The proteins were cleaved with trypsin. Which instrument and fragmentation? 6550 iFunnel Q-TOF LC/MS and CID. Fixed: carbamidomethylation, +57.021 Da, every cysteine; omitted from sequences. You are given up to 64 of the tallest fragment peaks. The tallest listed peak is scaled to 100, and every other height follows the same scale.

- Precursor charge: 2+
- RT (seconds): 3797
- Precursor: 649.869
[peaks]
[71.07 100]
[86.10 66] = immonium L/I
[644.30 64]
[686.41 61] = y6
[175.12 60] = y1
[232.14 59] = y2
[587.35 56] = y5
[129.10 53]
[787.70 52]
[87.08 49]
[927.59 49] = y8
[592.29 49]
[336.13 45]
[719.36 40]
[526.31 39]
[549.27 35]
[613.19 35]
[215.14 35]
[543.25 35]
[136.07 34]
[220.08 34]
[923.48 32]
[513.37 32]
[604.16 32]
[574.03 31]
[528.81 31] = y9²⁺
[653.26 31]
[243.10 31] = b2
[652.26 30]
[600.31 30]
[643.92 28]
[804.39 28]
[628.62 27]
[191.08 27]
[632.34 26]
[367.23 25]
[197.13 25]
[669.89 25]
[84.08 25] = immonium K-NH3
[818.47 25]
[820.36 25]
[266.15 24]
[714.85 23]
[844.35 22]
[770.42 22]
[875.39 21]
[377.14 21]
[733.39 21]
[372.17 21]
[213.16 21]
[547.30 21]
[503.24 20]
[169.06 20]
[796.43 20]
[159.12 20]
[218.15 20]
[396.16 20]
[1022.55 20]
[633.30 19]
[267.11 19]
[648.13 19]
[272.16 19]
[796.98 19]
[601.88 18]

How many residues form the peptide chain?
11 residues long.

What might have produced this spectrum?
[Acetyl]-AEELKVEIIGR
Probability correct: 95%